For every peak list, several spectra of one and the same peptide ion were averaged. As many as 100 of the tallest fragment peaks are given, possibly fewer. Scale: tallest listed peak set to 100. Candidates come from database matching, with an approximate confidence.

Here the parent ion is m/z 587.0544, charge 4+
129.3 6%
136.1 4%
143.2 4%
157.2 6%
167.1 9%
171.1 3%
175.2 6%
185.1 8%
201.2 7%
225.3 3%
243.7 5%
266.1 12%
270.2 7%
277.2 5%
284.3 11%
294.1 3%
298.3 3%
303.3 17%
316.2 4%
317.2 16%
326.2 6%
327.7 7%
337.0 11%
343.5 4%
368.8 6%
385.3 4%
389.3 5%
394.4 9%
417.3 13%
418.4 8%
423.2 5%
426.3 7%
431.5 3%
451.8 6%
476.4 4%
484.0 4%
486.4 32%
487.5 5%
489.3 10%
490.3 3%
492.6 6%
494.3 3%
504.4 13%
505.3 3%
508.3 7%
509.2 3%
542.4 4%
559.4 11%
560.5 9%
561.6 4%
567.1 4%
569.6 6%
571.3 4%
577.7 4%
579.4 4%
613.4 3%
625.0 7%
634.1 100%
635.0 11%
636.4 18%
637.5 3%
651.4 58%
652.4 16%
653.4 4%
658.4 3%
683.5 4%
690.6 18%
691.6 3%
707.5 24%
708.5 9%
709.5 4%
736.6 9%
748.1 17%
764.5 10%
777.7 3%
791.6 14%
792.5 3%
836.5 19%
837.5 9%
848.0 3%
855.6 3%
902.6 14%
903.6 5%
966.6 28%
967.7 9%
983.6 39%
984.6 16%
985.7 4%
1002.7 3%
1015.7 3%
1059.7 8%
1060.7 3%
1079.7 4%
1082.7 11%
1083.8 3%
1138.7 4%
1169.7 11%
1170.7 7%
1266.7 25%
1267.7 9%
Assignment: RLFSM(+15.99)ISDLPSVFEAFADRK, very high
Mods: oxidation on M5; Formula: C106H165N27O31S; Calculated monoisotopic mass: 2344.1886 Da; Share of listed intensity explained: 63%; Cleavages seen: 16 of 19; Order not fixed by the main ion series: R1-L2, A17-D18, R19-K20
Ion assignments: y11^2+ = 634.1, b5 = 651.4, y8 = 983.6, b4-H2O = 486.4, b8 = 966.6, y11 = 1266.7, y6 = 707.5, y7 = 836.5, y12^2+ = 690.6, y5 = 636.4, y13^2+ = 748.1, y2 = 303.3, b5 M+1 = 652.4, y8 M+1 = 984.6, y14^2+ = 791.6, b3 = 417.3, b4 = 504.4, y10 = 1169.7, y9 = 1082.7, y4 = 489.3, b6 = 764.5, y11 M+1 = 1267.7, b8 M+1 = 967.7, y6 M+1 = 708.5, a6 = 736.6, y7 M+1 = 837.5, b7^2+ = 426.3, y10 M+1 = 1170.7, b2 = 270.2, b5^2+ = 326.2, b4-H2O M+1 = 487.5, b9 = 1079.7, b4 M+1 = 505.3, y5 M+1 = 637.5, y4 M+1 = 490.3, b15^2+ = 855.6, y9 M+1 = 1083.8

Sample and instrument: The sample derives from Zea mays. How were the ions fragmented? By HCD. Fragment m/z values are accurate only to about 0.5.